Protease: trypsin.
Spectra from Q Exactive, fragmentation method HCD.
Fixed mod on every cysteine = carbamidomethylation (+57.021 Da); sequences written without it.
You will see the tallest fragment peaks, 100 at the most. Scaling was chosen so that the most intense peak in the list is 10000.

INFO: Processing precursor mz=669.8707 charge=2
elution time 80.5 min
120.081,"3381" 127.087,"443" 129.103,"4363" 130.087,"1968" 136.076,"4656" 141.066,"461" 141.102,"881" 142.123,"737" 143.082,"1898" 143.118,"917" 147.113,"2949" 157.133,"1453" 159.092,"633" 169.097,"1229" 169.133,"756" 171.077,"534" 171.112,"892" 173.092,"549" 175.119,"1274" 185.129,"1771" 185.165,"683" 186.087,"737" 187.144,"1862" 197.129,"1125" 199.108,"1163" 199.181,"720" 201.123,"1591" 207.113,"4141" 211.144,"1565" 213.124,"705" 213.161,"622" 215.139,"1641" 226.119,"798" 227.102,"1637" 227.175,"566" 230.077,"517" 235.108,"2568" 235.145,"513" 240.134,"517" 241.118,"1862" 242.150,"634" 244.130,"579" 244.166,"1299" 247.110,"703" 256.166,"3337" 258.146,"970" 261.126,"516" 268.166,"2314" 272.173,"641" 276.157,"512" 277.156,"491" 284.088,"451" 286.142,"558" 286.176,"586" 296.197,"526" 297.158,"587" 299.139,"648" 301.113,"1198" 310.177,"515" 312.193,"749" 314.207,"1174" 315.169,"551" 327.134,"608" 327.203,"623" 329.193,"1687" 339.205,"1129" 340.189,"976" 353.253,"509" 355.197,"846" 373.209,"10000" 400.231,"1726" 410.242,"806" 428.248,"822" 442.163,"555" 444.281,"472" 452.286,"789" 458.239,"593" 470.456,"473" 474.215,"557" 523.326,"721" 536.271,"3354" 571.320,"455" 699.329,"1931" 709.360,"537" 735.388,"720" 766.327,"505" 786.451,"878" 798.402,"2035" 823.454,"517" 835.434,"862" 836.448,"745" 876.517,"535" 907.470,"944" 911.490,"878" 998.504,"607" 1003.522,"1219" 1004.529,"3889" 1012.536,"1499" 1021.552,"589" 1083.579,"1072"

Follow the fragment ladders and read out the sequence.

Precursor neutral mass is 1337.727 Da (m/z 669.8707, charge state 2+).

y ladder, starting at 19.018 for water plus a proton, read from the C-terminus:
y1 147.113: +128.095 = K
y2 276.157: +129.044 = E
y3 373.209: +97.052 = P
y4 536.271: +163.062 = Y
y5 699.329: +163.058 = Y
y6 798.402: +99.073 = V
y7 911.490: +113.088 = L/I
y8 1012.536: +101.046 = T
y9 1083.579: +71.043 = A
From the last y ion up to MH+: 255.16 = tentatively R + V, order unknown

The b-ion series, read from the N-terminus, with a start of 1.007 (one proton):
b2 143.082: +142.075 = a mass that would fit A + A
b3 256.166: +113.084 = L/I
b4 327.203: +71.037 = A
b5 428.248: +101.045 = T

Partial sequence: <gap 142.075>LATLVYYPEK. Each L may be isoleucine.

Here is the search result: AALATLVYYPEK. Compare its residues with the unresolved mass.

- AA: calculated 142.074, observed 142.075
Whole peptide: calculated 1337.723 Da, measured 1337.727.

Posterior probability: 99%
Explained peaks: 147.113 y1, 276.157 y2, 373.209 y3, 536.271 y4, 699.329 y5, 798.402 y6, 911.490 y7, 1012.536 y8, 1083.579 y9, 143.082 b2, 256.166 b3, 327.203 b4, 428.248 b5, 129.103 y1-H2O, 130.087 y1-NH3, 258.146 y2-H2O, 355.197 y3-H2O, 410.242 b5-H2O, 523.326 b6-H2O, 268.166 int(LAT-H2O), 286.176 int(LAT), 296.197 int(TLV-H2O), 314.207 int(TLV), 136.076 imm. Y